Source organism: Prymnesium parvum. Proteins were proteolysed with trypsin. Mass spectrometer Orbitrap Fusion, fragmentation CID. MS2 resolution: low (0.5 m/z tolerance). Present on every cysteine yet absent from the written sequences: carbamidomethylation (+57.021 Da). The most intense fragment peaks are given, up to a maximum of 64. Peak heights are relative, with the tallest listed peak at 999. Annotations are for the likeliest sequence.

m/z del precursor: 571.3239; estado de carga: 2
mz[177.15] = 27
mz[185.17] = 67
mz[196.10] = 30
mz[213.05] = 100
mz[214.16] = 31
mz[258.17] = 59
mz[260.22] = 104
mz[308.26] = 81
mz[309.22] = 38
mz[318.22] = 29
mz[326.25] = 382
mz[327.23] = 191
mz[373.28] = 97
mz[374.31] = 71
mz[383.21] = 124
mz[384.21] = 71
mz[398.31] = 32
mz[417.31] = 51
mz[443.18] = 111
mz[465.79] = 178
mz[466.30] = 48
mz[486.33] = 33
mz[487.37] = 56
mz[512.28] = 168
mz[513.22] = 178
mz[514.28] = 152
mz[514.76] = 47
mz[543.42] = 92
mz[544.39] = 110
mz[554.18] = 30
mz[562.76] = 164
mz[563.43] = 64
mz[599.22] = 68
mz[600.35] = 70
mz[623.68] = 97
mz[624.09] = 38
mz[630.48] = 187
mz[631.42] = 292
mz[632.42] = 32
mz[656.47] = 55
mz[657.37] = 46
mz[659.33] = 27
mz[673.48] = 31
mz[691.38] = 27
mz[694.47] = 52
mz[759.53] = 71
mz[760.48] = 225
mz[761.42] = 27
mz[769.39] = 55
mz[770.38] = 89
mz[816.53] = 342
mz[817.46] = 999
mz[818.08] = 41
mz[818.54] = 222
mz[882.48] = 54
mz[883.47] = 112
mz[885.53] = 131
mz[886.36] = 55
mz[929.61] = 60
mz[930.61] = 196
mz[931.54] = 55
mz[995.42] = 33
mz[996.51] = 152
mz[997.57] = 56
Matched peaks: y2 (260.22) | y3 (373.28) | y4 (486.33) | y5 (543.42) | y6 (630.48) | y7 (759.53) | y8 (816.53) | y9 (929.61) | b2 (213.05) | b3 (326.25) | b4 (383.21) | b5 (512.28) | b6 (599.22) | b7 (656.47) | b8 (769.39) | b9 (882.48) | b10 (995.42) | b3-H2O (308.26) | a2 (185.17)
What it could be:
  DPLGESGLLLK: confident
Calculated monoisotopic mass: 1140.6390 Da
Error: -5.1 ppm
Bond coverage: 9 of 10
Observed mass: 1140.633 Da